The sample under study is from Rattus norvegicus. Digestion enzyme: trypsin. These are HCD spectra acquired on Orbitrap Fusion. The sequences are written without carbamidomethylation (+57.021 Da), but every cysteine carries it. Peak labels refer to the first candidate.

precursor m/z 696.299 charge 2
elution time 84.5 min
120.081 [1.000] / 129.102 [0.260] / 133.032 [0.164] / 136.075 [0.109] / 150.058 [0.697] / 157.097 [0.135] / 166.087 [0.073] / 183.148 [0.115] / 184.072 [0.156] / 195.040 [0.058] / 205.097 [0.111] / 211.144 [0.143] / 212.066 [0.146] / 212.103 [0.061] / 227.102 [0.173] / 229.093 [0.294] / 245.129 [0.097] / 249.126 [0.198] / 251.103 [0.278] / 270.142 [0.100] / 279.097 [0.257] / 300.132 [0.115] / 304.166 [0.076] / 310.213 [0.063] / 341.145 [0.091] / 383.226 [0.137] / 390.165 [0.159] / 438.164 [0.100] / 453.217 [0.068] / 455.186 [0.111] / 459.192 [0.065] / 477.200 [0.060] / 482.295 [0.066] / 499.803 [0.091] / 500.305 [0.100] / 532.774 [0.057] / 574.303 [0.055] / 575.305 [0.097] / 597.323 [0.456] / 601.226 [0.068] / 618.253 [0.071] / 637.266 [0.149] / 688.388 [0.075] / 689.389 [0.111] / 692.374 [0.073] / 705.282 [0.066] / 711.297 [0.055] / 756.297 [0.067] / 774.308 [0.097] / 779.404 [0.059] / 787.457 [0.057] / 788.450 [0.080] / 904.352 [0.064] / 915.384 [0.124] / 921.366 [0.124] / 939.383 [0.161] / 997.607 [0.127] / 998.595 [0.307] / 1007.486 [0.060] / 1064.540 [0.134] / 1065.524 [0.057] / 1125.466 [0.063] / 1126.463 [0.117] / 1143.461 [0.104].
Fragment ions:
150.058  y1+
249.126  y2+
453.217  y4+
229.093  b2+
455.186  b4+
618.253  b5+
705.282  b6+
939.383  b8+
212.066  b2-NH3+
438.164  b4-NH3+
601.226  b5-NH3+
774.308  b7-H2O+
921.366  b8-H2O+
1125.466  b10-H2O+
304.166  int FGV
341.145  int NPE
390.165  int PEY
477.200  int PEYS
711.297  int PEYSSF
120.081  Imm-F
136.075  Imm-Y
Possible sequences: {"NNPEYSSFFGVM": "99%"}
Modified residues: none | Species: Rattus norvegicus | Cleavage: one end was not made by the enzyme | Order not shown by the fragments: P3-E4, S7-F8, F9-G10